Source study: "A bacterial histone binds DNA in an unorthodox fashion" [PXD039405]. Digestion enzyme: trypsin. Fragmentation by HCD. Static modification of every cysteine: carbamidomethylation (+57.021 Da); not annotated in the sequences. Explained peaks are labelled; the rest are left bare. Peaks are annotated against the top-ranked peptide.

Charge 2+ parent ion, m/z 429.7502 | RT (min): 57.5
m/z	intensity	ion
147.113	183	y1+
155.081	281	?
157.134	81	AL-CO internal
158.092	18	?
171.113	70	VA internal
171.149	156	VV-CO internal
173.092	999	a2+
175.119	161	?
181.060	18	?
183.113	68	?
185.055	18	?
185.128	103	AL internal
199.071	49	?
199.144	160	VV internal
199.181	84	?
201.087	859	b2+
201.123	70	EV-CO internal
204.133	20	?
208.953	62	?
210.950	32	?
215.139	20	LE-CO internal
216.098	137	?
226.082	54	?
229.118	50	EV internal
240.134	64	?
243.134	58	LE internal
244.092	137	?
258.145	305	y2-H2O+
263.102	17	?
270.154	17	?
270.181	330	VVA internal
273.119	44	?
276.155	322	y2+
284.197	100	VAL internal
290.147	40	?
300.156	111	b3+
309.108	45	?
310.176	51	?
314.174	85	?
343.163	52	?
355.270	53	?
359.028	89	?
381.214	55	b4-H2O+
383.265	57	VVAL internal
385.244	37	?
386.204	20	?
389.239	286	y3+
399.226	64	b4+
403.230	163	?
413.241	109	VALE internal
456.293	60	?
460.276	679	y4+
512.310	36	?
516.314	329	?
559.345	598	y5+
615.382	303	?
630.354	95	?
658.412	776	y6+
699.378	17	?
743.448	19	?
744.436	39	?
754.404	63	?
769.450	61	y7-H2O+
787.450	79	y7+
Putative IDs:
* AEVVALEK (0.99)
Mods: none
Elemental formula: C38H67N9O13
Monoisotopic mass: 857.4858 Da
Precursor error: +0.0 ppm
Share of listed intensity explained: 70%
Bond coverage: 7 of 7
From protein: Peptide chain release factor 2 (prfB, Q6MMY2)
Position in protein: 49-56
Species: Bdellovibrio bacteriovorus
Neutral mass: 857.486 Da